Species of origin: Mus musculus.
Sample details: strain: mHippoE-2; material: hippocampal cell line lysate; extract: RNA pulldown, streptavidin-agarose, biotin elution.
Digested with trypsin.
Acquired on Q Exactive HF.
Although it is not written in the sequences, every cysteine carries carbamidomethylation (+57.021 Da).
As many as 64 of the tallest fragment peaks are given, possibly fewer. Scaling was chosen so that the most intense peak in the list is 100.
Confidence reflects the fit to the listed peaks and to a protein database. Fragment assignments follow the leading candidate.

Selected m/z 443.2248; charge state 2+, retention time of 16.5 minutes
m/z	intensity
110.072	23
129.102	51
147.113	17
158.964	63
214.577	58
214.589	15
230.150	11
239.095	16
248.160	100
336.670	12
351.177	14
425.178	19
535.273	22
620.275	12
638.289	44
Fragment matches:
ion	m/z
y1	147.113
y2	248.160
y5	535.273
y6++	336.670
b4	351.177
b7	638.289
y1-H2O	129.102
y2-H2O	230.150
b7-H2O	620.275
internal HTAD	425.178
H immonium	110.072
Sequence: GGVHTADTK (confidence 0.99)
Calculated monoisotopic mass: 884.4352 Da; Precursor mass error: -0.2 ppm; Explained intensity: 68%; Cleavages seen: 4 of 8; Observed mass: 884.435 Da; Order not shown by the fragments: G1-V3, T5-D7